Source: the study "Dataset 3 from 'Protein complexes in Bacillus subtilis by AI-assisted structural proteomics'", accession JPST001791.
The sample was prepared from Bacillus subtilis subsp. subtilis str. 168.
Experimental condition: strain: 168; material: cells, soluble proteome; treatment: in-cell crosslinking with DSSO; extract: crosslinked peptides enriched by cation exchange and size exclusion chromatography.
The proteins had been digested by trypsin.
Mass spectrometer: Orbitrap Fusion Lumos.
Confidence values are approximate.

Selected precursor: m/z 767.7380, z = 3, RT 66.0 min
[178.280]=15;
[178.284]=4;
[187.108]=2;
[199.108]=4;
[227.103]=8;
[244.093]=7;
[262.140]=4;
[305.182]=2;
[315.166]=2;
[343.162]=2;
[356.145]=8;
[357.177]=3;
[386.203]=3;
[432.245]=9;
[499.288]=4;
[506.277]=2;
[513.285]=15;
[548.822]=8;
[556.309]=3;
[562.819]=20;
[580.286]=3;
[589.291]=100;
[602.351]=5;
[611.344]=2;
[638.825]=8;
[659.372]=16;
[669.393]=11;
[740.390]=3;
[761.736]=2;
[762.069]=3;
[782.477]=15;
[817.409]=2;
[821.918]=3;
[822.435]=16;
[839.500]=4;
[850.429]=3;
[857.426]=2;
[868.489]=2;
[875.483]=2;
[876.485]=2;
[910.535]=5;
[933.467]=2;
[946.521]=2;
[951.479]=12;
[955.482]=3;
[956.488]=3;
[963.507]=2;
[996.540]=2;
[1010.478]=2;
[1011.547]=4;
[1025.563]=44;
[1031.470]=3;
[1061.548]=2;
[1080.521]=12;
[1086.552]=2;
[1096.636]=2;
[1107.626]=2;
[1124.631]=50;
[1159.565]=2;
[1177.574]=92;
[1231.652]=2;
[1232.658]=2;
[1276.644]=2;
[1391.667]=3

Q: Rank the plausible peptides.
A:
- KAGELGLLGADVPEEYGGLGLDK, almost certain

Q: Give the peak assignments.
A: PE-CO internal at 199.108 | PE internal at 227.103 | GAD internal at 244.093 | y_2 at 262.140 | GADV internal at 343.162 | PEE internal at 356.145 | GELG internal at 357.177 | b_4 at 386.203 | y_4 at 432.245 | b_5 at 499.288 | b_11++ at 513.285 | b_6 at 556.309 | b_12++ at 562.819 | y_11-H2O++ at 580.286 | y_11++ at 589.291 | y_6 at 602.351 | b_13++ at 611.344 | y_12++ at 638.825 | y_7 at 659.372 | b_7 at 669.393 | b_15++ at 740.390 | p-H2O+++ at 761.736 | p-NH3+++ at 762.069 | b_8 at 782.477 | b_16++ at 821.918 | y_8 at 822.435 | b_9 at 839.500 | b_17++ at 850.429 | b_10 at 910.535 | y_9-H2O at 933.467 | y_9 at 951.479 | b_20-NH3++ at 955.482 | b_11 at 1025.563 | y_10 at 1080.521 | a_12 at 1096.636 | b_12 at 1124.631 | y_11-H2O at 1159.565 | y_11 at 1177.574 | y_12 at 1276.644 | y_13 at 1391.667

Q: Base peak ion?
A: The signal at m/z 589.291 corresponds to y_11++, namely the last 11 residues (PEEYGGLGLDK), charge 2+.